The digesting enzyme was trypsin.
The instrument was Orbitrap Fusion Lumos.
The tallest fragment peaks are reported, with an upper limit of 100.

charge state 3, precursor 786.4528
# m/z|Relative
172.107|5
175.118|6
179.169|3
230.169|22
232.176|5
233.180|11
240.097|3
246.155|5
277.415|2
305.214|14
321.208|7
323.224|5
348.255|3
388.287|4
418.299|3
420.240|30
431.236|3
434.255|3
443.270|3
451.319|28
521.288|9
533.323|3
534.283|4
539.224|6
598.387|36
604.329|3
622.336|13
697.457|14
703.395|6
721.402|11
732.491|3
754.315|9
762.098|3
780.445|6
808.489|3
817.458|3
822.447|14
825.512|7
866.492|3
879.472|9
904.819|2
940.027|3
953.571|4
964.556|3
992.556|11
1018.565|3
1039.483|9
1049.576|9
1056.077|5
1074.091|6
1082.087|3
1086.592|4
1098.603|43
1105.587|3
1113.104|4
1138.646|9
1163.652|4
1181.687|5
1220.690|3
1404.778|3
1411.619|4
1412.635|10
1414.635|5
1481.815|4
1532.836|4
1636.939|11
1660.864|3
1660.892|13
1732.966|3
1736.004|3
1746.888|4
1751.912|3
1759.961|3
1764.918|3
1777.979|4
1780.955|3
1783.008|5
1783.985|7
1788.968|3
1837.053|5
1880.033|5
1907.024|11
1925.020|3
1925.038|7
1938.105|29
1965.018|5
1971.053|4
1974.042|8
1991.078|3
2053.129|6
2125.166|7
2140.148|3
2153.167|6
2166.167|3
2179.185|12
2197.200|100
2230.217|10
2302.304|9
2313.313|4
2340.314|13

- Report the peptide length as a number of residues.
  It has 16 residues.

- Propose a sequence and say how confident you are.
  (+304.21)-DTTVTGLGR(+14.02)GQQQVFK(+304.21), strong

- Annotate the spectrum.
  451.319 y1; 598.387 y2; 697.457 y3; 825.512 y4; 953.571 y5; 1138.646 y7; 1636.939 y12; 1736.004 y13; 1837.053 y14; 1938.105 y15; 420.240 b1; 521.288 b2; 622.336 b3; 721.402 b4; 822.447 b5; 879.472 b6; 992.556 b7; 1049.576 b8; 1404.778 b11; 1532.836 b12; 1660.892 b13; 1759.961 b14; 1907.024 b15; 808.489 y4-NH3; 604.329 b3-H2O; 703.395 b4-H2O; 964.556 a7; 780.445 precursor-H2O 3+; 305.214 intact tag

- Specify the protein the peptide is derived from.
  Trifunctional enzyme subunit alpha, mitochondrial (Hadha, Q8BMS1), residues 391 to 406.